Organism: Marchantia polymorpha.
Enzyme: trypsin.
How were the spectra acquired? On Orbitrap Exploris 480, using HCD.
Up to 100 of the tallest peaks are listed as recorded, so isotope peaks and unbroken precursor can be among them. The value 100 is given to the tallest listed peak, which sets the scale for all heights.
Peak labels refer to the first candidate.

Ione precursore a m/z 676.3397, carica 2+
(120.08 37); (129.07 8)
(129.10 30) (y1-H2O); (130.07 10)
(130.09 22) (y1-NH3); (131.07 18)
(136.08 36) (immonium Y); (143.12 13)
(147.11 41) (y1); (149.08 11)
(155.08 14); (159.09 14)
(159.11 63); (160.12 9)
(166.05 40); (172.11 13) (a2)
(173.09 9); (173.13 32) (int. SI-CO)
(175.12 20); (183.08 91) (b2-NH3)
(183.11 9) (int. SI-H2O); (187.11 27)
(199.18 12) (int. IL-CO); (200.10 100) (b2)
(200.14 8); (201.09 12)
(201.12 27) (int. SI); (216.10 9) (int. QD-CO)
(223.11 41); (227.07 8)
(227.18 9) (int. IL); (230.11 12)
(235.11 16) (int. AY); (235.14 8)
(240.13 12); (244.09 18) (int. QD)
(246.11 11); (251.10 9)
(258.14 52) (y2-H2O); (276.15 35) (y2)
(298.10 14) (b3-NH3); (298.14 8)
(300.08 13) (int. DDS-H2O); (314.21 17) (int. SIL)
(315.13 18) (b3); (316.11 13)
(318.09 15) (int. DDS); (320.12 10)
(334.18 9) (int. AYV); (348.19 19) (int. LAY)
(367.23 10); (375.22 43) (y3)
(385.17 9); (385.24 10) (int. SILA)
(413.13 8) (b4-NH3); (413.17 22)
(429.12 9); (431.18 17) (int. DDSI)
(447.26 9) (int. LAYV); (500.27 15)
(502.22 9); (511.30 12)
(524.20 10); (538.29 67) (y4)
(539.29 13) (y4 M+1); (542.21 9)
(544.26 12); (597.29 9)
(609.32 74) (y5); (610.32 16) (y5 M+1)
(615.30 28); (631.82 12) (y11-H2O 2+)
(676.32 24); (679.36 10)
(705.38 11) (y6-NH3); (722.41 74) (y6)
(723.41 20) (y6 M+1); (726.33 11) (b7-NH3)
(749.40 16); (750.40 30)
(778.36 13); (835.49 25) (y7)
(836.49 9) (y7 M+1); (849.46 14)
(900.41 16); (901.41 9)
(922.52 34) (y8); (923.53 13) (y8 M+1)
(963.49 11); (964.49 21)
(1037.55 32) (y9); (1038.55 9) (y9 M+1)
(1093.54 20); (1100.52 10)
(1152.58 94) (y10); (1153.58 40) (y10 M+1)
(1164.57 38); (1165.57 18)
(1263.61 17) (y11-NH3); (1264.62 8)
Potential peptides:
* AQDDSILAYVEK, firm, 99%
Molecular formula: C59H94N14O22 | Calculated mass: 1350.6667 Da | Precursor error: -1.4 ppm | Matched intensity: 61% | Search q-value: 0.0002 | From protein: Malic enzyme (AXG93_473s1040, A0A176W3M0) | Residues: 598-609 | Species: Marchantia polymorpha